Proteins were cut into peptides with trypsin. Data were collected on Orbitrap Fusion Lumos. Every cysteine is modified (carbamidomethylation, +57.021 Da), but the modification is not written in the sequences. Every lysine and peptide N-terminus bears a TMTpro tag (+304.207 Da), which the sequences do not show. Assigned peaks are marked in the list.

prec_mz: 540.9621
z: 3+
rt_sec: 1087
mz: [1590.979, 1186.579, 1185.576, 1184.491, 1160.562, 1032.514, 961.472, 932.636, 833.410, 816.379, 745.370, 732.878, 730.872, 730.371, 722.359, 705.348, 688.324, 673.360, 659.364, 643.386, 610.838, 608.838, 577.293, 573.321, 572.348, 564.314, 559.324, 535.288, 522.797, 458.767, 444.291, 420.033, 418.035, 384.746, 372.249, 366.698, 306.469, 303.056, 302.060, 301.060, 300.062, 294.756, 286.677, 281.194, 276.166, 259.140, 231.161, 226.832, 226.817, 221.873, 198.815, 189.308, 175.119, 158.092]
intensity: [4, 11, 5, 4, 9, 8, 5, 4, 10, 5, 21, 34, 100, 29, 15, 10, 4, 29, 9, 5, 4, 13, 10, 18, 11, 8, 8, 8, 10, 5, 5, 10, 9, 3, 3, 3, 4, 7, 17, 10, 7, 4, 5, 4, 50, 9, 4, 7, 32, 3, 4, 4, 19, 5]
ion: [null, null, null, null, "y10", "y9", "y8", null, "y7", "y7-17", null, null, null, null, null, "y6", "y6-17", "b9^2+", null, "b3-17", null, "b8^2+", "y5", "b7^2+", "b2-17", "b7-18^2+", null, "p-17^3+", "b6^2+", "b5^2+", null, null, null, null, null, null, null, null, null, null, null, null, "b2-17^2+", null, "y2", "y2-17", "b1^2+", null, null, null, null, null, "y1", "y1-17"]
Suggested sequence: RQAQQQTAETR - confident, 99%
Modifications: only the fixed ones; Elemental formula: C59[13C]7H114N22[15N]2O23; Mass error: -1.2 ppm; Matched intensity: 40%; Bonds covered: 10 of 10; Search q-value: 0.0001; Precursor neutral mass: 1619.864 Da